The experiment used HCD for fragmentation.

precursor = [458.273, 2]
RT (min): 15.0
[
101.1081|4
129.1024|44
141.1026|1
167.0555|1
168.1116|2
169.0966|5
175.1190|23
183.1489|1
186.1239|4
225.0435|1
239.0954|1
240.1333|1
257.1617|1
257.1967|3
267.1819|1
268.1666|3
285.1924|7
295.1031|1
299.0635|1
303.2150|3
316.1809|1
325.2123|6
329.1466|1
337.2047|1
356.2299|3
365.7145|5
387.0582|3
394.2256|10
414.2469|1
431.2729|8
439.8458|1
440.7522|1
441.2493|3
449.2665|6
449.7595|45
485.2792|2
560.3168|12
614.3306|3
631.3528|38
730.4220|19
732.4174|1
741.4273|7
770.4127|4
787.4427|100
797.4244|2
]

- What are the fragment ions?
  787.4427: y7, 449.7595: prec-17(2+), 631.3528: y5, 175.1190: y1, 730.4220: y6, 560.3168: y4, 394.2256: y7(2+), 431.2729: y3, 285.1924: b3, 741.4273: b7, 449.2665: prec-18(2+), 169.0966: b2-17, 365.7145: y6(2+), 186.1239: b2, 770.4127: y7-17, 101.1081: a1, 268.1666: b3-17, 614.3306: y5-17, 257.1967: a3, 303.2150: y2, 356.2299: b4, 168.1116: b2-18, 267.1819: b3-18, 257.1617: internal QK, 316.1809: y5(2+), 329.1466: internal AEQ, 414.2469: y3-17

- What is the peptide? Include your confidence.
  1) KGVAEQKR [very strong]